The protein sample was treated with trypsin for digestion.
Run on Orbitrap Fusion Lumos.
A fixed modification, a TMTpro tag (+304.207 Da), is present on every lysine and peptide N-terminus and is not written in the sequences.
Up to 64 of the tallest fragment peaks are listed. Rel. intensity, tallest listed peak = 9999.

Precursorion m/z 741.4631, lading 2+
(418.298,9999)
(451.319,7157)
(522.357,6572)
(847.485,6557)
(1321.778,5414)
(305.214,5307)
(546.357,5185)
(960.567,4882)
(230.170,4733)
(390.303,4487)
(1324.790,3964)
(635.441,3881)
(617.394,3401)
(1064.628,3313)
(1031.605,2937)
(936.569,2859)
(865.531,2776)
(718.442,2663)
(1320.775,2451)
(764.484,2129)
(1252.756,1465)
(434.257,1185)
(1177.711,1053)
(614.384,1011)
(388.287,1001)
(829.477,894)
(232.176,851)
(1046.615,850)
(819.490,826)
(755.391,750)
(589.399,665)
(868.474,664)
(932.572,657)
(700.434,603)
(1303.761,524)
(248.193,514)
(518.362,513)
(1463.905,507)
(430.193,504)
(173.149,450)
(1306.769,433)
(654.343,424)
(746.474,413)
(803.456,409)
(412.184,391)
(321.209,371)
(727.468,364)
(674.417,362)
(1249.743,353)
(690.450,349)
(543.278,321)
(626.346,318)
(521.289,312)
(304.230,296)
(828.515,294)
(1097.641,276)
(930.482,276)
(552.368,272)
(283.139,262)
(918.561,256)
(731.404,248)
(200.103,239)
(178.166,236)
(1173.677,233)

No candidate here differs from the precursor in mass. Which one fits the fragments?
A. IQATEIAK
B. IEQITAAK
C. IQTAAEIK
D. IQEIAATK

Select A (IQATEIAK).

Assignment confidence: very high
Identified fragments:
200.10  int. QA
305.21  intact tag
390.30  a1
418.30  b1
430.19  int. QATE
451.32  y1
518.36  a2
522.36  y2
546.36  b2
589.40  a3
617.39  b3
635.44  y3
690.45  a4
700.43  b4-H2O
718.44  b4
746.47  y4-H2O
764.48  y4
819.49  a5
829.48  b5-H2O
847.49  b5
865.53  y5
918.56  y6-H2O
932.57  a6
936.57  y6
960.57  b6
1031.61  b7
1046.62  y7-H2O
1064.63  y7